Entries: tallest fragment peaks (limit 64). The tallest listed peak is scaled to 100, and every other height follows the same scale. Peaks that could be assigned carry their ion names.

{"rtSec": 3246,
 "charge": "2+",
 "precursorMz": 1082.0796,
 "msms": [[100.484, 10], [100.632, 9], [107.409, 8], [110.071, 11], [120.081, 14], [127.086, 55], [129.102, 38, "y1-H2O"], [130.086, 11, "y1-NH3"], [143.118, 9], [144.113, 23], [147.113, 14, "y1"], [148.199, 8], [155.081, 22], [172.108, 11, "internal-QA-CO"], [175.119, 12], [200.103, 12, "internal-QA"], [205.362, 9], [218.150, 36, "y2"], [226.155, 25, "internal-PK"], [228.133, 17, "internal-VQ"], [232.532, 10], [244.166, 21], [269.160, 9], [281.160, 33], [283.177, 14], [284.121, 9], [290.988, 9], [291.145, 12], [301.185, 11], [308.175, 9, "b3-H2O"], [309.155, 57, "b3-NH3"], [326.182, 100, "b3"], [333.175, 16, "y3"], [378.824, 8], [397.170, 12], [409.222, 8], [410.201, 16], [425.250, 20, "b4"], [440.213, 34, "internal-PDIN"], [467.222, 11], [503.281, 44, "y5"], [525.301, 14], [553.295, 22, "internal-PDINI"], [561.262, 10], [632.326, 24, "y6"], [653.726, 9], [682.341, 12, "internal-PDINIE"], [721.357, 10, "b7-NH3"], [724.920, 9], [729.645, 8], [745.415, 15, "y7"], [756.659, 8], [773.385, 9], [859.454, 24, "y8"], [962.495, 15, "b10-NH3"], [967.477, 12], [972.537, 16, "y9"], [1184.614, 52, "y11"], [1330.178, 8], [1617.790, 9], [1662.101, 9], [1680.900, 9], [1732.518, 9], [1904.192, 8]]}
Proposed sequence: [+43.0058]-GPKVQANLGAPDINIEGLDAK [almost certain]
Molecular formula: C93H155N27O32; Calculated mass: 2162.1331 Da; Precursor error: +5.3 ppm; Cleavages seen: 11 of 20; From protein: Neuroblast differentiation-associated protein AHNAK (AHNAK, Q09666); Species: Homo sapiens; Stretches of unproven order: G1-K3, Q5-A10, P11-D12, G17-L18

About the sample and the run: Taxon: Homo sapiens. Sample conditions: clinical group: histologically normal; time: adult; material: CD4+ T cells; extract: SDS-PAGE gel protein fractionation; method: gel fractionation, LTQ Orbitrap Velos; fraction: 40. The protease used was trypsin. Ion dissociation was performed by HCD.